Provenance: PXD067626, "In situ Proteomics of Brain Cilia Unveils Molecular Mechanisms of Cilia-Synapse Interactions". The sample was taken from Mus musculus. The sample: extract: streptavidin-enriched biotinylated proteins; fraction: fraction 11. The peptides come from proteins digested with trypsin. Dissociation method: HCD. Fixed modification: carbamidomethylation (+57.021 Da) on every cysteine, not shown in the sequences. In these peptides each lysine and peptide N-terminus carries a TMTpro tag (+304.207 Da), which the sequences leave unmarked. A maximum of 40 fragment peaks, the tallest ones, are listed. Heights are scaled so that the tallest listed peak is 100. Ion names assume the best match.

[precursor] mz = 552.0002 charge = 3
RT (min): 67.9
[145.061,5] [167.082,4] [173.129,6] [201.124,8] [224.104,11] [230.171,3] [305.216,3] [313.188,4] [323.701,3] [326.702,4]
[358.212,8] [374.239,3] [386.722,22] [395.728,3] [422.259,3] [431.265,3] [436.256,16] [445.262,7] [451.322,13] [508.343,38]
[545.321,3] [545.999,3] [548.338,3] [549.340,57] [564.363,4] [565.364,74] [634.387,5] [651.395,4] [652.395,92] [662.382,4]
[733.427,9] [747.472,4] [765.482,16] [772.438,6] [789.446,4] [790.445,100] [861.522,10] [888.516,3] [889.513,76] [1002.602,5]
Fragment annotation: b5 (790.445) | y4 (652.395) | b6 (889.513) | y3 (565.364) | b2 (549.340) | y2 (508.343) | b1 (436.256) | y5 (765.482) | y1 (451.322) | a6 (861.522) | b4 (733.427) | int. LS (201.124) | b5-H2O (772.438) | int. LS-CO (173.129) | y4-H2O (634.387) | b7 (1002.602) | int. SG (145.061) | y5-H2O (747.472) | y4(2+) (326.702) | precursor-H2O(3+) (545.999) | y5-H2O(2+) (374.239) | whole tag (305.216) | y3-NH3 (548.338)
Assignment: MLPSGVLSGGK (99%)
Formula: C61[13C]14H130N14[15N]4O20S
Calculated mass: 1652.9781 Da
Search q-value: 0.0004
Source protein: Protein phosphatase 3 catalytic subunit alpha (Ppp3ca, P63328)
Position in protein: 431-441
Taxon: Mus musculus
Observed mass: 1652.979 Da
Order not fixed by the main ion series: P3-S4